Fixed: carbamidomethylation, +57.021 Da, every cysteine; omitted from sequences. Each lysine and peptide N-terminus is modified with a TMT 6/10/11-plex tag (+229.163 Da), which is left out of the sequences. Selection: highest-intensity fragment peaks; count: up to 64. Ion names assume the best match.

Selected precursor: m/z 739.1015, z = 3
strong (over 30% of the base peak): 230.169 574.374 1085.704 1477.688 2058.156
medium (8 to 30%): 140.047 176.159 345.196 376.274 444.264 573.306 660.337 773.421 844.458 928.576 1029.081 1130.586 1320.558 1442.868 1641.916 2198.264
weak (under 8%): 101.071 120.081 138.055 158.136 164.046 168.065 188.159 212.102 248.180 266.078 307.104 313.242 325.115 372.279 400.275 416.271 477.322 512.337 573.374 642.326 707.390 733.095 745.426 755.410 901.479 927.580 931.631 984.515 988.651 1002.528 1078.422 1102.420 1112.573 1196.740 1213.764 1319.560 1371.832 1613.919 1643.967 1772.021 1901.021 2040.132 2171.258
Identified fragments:
ion	m/z
y1	376.274
y2	477.322
y3	574.374
y4	931.631
y5	988.651
y6	1085.704
y7	1213.764
y9	1371.832
y10	1442.868
y13	1772.021
b1	345.196
b2	444.264
b3	573.306
b4	660.337
b5	773.421
b6	844.458
b7	901.479
b8	1002.528
b9	1130.586
b12	1641.916
y7-NH3	1196.740
b4-H2O	642.326
b5-H2O	755.410
b8-H2O	984.515
b9-H2O	1112.573
a2	416.271
a5	745.426
a12	1613.919
precursor-H2O+++	733.095
int PGK	512.337
imm. Q	101.071
intact tag	230.169
Plausible peptides:
* DVESIAGTQPGKPTK	0.99
Mods: only the fixed ones
Chemical formula: C89[13C]12H170N21[15N]3O30
Calculated monoisotopic mass: 2214.2828 Da
Precursor error: -0.1 ppm

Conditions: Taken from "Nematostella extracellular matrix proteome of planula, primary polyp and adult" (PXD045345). The sample comes from Nematostella vectensis. Recorded for this sample: material: decellularized mesoglea (extracellular matrix). Proteolysis: trypsin. Spectra were acquired on Q Exactive.